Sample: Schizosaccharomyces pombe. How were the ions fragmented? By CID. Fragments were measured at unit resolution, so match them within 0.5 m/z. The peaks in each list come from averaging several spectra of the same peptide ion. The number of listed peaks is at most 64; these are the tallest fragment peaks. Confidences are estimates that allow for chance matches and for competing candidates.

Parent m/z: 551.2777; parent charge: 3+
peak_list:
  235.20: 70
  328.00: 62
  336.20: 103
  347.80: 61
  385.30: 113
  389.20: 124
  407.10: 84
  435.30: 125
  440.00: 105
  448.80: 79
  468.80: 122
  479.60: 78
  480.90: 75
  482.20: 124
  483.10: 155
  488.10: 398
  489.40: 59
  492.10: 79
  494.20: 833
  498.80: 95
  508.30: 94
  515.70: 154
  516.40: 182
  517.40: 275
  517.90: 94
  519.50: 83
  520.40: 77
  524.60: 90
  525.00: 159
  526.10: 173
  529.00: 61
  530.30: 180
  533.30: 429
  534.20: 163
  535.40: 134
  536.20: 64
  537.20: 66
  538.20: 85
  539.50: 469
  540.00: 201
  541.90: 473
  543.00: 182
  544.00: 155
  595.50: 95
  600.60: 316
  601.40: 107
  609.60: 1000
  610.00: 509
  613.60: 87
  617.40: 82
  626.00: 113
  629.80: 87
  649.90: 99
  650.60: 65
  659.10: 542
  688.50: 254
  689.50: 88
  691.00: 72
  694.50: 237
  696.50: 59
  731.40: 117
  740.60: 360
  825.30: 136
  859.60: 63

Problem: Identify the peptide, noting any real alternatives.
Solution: GDYVLAHAHSSELPR - very high, 99%

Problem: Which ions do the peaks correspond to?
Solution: 336.20 b3, 385.30 y3, 435.30 b4, 448.80 y8 2+, 483.10 b9 2+, 494.20 y13 3+, 517.40 y9 2+ or b10-H2O 2+, 530.30 b5-H2O, 609.60 y11 2+, 659.10 y12 2+, 688.50 y6, 689.50 y6 isotope, 691.00 b13 2+, 740.60 y13 2+, 825.30 y7

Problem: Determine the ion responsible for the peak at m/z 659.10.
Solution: That peak, m/z 659.10, is y12 2+: the last 12 residues (VLAHAHSSELPR), charge 2+.

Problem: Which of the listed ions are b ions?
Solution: b3, b4, b9 and b13.